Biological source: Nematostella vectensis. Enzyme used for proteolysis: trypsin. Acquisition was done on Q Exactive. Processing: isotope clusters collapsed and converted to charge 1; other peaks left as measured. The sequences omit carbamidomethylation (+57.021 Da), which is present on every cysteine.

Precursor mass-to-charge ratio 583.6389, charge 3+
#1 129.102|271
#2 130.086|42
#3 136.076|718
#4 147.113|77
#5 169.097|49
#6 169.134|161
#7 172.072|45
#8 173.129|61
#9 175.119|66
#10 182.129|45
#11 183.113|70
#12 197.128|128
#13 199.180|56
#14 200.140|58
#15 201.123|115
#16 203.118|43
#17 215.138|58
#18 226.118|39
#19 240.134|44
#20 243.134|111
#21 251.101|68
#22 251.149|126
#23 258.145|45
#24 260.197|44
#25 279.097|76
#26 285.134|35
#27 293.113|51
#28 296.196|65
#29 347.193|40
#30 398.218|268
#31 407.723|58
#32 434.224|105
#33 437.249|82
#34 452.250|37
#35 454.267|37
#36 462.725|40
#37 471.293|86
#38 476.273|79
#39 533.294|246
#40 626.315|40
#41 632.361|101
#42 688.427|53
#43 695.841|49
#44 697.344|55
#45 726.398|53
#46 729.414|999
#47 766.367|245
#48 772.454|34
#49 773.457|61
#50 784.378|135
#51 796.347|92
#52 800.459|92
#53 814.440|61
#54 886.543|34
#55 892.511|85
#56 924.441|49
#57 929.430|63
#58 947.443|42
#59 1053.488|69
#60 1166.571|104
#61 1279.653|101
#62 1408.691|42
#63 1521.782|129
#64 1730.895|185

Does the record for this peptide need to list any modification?
No, none.

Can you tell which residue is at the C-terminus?
The residue is arginine (R).

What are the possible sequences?
QVIEILEKDEDYVR
Confidence: confident

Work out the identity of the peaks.
136.076 is imm(Y), 1521.782 is y12, 1166.571 is y9, 1279.653 is y10, 796.347 is y6, 437.249 is y3, 1053.488 is y8, 175.119 is y1, 200.140 is a2, 924.441 is y7, 695.841 is y11-H2O++, 1408.691 is y11, 462.725 is y7++, 452.250 is b4-H2O

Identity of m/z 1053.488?
Ion y8 is the peak at m/z 1053.488: the last 8 residues (EKDEDYVR), charge 1+.

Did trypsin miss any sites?
1 found, after K8.